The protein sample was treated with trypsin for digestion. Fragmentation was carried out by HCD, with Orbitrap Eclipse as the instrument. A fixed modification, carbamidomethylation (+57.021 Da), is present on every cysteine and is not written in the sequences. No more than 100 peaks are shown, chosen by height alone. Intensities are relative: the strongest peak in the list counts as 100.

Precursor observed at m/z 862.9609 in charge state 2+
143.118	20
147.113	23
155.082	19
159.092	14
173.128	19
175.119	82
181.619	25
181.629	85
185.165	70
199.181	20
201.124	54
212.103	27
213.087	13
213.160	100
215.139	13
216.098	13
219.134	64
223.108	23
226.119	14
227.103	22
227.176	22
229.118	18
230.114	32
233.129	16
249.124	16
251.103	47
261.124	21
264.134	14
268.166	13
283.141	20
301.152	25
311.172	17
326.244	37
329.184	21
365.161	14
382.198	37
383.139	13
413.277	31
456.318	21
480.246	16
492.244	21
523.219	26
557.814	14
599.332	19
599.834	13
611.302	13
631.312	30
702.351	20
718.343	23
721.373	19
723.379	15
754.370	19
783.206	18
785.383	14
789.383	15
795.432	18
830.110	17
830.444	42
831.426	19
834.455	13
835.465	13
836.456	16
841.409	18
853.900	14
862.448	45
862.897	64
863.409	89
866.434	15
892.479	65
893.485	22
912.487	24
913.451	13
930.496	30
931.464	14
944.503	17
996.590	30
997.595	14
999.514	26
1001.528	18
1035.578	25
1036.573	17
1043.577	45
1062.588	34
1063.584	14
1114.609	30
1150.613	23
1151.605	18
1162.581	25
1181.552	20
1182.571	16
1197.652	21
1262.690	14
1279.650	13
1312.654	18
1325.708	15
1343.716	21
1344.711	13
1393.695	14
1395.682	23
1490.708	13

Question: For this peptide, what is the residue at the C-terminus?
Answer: The residue is leucine or isoleucine (L/I).

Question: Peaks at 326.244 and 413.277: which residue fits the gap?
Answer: Peak-to-peak difference 87.033; matches serine (S), residue mass 87.032.

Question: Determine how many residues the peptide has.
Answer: Peptide length = 16 residues.

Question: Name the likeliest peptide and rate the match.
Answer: VILSPEGSFIATQYSL
P(correct): 99%
Alternatives: none

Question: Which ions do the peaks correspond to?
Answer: 185.17 (a2) | 201.12 (y2-H2O) | 213.16 (b2) | 219.13 (y2) | 283.14 (int(ATQ-H2O)) | 301.15 (int(ATQ)) | 326.24 (b3) | 382.20 (y3) | 413.28 (b4) | 492.24 (y4-H2O) | 611.30 (y5) | 631.31 (int(PEGSFI)) | 795.43 (y7) | 912.49 (b9-H2O) | 930.50 (b9) | 1043.58 (b10) | 1114.61 (b11) | 1197.65 (b12-H2O) | 1312.65 (y12) | 1325.71 (b13-H2O) | 1343.72 (b13) | 1344.71 (b13 13C)

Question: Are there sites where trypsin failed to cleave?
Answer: Count: 0.

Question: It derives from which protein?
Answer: Delta(14)-sterol reductase LBR (Lbr, G3GRA0), residues 156 to 171.

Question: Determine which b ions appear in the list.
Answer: b2, b3, b4, b9, b10, b11 and b13.

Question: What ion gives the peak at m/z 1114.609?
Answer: The annotation at m/z 1114.609 is b11, which stands for the first 11 residues (VILSPEGSFIA), charge 1+.